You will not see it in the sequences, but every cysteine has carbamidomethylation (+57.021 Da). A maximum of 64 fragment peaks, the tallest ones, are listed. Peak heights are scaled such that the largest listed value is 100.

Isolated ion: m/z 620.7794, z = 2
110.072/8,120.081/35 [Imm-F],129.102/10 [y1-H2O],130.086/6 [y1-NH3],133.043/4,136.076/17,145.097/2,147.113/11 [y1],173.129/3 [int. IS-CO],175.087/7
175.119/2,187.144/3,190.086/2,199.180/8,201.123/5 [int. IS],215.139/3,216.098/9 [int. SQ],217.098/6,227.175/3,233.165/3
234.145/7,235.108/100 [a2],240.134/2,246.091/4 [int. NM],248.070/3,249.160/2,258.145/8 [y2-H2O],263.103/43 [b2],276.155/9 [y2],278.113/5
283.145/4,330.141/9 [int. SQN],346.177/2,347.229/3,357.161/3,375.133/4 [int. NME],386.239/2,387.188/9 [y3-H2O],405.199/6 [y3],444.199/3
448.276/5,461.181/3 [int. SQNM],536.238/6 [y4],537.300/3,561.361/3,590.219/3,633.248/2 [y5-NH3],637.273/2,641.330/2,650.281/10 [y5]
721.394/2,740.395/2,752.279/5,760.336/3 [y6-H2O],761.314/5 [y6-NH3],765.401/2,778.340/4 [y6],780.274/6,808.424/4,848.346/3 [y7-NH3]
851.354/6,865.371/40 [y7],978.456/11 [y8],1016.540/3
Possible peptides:
#1 DFISQNMEEK (confidence 0.99)
Formula: C52H81N13O20S; Calculated mass: 1239.5442 Da; Bonds covered: 8 of 9; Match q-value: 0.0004; Residues whose order the peaks leave open: D1-F2

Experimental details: Organisms in this study: Spodoptera frugiperda and Trichoplusia ni. Recorded for this sample: strain: Sf21; material: cells; extract: tryptic peptides, high pH reversed-phase prefractionated; method: MaxQuant Andromeda peak list, HCD FTMS. Enzymatic digestion was performed using trypsin. Fragments with a clear isotope pattern were recalculated as singly charged ions.